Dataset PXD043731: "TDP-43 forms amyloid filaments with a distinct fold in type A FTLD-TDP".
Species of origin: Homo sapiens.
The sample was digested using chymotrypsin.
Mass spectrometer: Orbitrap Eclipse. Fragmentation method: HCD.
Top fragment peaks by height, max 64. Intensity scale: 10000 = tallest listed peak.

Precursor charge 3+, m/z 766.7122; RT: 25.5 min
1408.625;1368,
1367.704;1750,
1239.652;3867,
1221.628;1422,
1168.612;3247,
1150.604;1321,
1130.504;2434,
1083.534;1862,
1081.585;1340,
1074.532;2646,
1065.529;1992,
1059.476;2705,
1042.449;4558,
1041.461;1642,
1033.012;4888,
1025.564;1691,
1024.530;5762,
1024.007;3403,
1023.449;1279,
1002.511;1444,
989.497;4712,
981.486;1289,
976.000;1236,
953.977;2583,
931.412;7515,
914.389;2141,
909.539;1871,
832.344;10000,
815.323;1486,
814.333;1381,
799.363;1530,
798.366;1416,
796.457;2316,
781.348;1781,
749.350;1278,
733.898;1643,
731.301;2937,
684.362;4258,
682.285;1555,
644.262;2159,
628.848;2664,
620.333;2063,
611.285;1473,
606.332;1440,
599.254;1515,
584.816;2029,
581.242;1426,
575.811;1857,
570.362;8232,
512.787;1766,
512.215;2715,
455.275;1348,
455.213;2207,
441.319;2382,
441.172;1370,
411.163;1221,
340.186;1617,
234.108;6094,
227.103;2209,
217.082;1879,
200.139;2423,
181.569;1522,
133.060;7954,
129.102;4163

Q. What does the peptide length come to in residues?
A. A total of 22 residues.

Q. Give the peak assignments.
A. y1+ 133.060, b2+ 200.139, y2-NH3+ 217.082, int(EP) 227.103, y2+ 234.108, int(IEP) 340.186, int(SHDA) 411.163, int(TSHD) 441.172, b4+ 441.319, int(PELD) 455.213, b8++ 455.275, b9++ 512.787, b5+ 570.362, b11-H2O++ 575.811, b11++ 584.816, b12++ 620.333, y6+ 644.262, b13++ 684.362, y7+ 731.301, b14++ 733.898, b7+ 796.457, y8-H2O+ 814.333, y8-NH3+ 815.323, y8+ 832.344, b8+ 909.539, y9-NH3+ 914.389, y9+ 931.412, b18++ 953.977, b19++ 989.497, b20-H2O++ 1024.007, b20++ 1033.012, y10-H2O+ 1041.461, y10-NH3+ 1042.449, y10+ 1059.476, b21-H2O++ 1074.532, b10+ 1081.585, b21++ 1083.534, y11+ 1130.504, b11-H2O+ 1150.604, b11+ 1168.612, b12+ 1239.652, b13+ 1367.704

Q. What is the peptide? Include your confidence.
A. AKKIEPELDGSAQVTSHDASTN (0.99)

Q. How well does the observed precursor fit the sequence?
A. Calc. m/z 766.7118, error +0.5 ppm.

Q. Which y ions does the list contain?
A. y1, y2, y6, y7, y8, y9, y10 and y11.